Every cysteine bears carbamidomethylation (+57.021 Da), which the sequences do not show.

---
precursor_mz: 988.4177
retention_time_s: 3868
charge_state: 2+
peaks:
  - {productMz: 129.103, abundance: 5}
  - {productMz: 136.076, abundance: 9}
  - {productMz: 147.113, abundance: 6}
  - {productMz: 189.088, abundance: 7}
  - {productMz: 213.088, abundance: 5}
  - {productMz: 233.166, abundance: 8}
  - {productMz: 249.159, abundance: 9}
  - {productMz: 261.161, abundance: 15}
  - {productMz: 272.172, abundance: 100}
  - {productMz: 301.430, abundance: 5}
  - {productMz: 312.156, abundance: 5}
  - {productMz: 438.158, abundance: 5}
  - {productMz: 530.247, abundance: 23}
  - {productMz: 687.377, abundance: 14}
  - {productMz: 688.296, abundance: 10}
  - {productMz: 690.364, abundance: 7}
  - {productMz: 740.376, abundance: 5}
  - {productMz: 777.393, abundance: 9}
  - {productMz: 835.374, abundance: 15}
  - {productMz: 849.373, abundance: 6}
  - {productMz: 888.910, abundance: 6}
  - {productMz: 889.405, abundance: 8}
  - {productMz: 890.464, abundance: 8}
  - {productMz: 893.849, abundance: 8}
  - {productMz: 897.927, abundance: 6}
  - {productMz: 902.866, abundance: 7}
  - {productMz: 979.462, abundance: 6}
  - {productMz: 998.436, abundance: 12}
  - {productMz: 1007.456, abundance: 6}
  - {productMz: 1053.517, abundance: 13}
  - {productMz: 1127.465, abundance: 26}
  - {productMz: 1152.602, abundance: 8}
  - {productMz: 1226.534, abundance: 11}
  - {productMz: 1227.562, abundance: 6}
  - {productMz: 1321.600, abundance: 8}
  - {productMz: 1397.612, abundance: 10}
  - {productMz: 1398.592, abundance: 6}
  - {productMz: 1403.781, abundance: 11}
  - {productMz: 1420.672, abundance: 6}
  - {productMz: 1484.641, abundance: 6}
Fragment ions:
y2 272.172
y5 688.296
y6 835.374
y7 998.436
y8 1127.465
y9 1226.534
y11 1397.612
y12 1484.641
b2 189.088
b9 849.373
int DP 213.088
imm. Y 136.076
Match: TSTDSSGNVEYFWDDPR (prob. 99%)
Molecular formula: C85H118N22O33 | Theoretical neutral mass: 1974.8232 Da | Error: -1.2 ppm | Matched intensity: 49% | Backbone bonds with an ion: 9 of 16 | Species: Danio rerio | Observed mass: 1974.821 Da | Order not shown by the fragments: T1-S2, T3-S5, G7-N8, W13-D15, P16-R17

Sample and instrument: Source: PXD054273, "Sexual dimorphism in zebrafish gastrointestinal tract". The sample was taken from Danio rerio. Experimental condition: material: gastrointestinal tract. The protease used was trypsin. Peptides were fragmented with HCD and the spectra were recorded on Q Exactive HF.